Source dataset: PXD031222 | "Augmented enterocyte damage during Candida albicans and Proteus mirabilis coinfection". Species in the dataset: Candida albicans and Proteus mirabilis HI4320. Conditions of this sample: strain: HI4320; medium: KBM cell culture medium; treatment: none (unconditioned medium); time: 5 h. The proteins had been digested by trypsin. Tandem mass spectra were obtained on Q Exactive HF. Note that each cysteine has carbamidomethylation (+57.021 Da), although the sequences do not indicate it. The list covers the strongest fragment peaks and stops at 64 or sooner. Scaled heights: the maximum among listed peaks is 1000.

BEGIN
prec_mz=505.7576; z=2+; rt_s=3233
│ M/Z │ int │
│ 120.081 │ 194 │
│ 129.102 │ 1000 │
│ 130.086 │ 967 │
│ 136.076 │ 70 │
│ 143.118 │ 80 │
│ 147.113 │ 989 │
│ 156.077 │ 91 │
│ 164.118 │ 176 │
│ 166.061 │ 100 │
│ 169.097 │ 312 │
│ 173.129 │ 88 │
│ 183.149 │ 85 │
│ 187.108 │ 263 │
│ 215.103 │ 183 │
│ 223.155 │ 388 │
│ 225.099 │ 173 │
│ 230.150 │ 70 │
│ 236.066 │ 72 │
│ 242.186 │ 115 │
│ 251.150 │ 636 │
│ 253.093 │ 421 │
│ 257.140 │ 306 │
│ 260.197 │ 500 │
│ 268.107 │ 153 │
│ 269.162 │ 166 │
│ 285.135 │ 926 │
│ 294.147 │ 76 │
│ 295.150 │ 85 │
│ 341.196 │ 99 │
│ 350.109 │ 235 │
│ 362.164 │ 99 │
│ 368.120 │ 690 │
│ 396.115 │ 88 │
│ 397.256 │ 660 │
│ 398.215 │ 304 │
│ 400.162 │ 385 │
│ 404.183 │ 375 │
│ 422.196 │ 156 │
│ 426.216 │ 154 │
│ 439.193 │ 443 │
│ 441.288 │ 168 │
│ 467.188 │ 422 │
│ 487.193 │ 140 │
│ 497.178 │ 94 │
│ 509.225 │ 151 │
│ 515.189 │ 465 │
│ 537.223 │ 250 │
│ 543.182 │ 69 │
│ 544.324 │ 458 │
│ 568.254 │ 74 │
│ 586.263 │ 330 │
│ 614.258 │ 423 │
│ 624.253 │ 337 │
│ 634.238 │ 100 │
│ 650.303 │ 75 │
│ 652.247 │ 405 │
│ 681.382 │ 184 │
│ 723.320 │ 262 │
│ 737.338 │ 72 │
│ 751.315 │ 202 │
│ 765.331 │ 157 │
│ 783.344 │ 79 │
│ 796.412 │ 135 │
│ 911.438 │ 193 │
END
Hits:
1) VDDHFHLK: almost certain
Theoretical neutral mass: 1009.4981 Da
Mass error: +2.5 ppm
Share of listed intensity explained: 57%
Cleavages seen: 7 of 7
Protein's organism: Proteus mirabilis
Peak labels: {"120.081": "F immonium", "129.102": "y1-H2O", "130.086": "y1-NH3", "147.113": "y1", "187.108": "a2", "215.103": "b2", "242.186": "y2-H2O", "260.197": "y2", "341.196": "y5++", "368.120": "DDH internal", "397.256": "y3", "400.162": "DHF internal", "422.196": "HFH internal", "439.193": "a4", "467.188": "b4", "515.189": "DDHF internal", "537.223": "DHFH internal", "544.324": "y4", "586.263": "a5", "614.258": "b5", "681.382": "y5", "723.320": "a6", "751.315": "b6", "796.412": "y6", "911.438": "y7"}